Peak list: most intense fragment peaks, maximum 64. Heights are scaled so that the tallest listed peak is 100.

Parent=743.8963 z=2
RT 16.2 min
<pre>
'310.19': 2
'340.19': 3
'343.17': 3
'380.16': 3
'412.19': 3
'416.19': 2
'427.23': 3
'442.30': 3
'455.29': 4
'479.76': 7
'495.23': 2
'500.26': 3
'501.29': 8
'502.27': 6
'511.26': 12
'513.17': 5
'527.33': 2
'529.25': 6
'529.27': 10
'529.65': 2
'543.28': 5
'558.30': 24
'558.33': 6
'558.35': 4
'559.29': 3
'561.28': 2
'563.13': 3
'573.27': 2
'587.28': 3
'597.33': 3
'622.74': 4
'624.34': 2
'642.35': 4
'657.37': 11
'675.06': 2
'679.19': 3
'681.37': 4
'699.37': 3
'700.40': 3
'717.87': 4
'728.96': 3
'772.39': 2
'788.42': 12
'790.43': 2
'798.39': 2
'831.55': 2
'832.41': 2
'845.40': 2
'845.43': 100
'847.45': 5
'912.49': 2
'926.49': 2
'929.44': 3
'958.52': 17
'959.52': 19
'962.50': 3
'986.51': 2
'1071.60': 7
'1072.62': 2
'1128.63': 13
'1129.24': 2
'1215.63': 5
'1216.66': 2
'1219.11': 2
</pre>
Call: GDVSGLIGMVGPQTR (prob. 99%)
Modified residues: none; Monoisotopic mass: 1485.7610 Da; Error: +11.5 ppm; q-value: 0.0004; Measured neutral mass: 1485.778 Da; Order taken from the database: G1-S4, P12-R15
Interpreted peaks:
- y9(2+), 479.76
- y4, 501.29
- b6-18, 511.26
- b6, 529.27
- y5, 558.30
- b7-18, 624.34
- b7, 642.35
- y6, 657.37
- b8-18, 681.37
- b8, 699.37
- y7, 788.42
- y8, 845.43
- y9, 958.52
- y9+i, 959.52
- b11, 986.51
- y10, 1071.60
- y11, 1128.63

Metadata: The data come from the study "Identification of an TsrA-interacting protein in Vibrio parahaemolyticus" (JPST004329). The sample was digested using trypsin.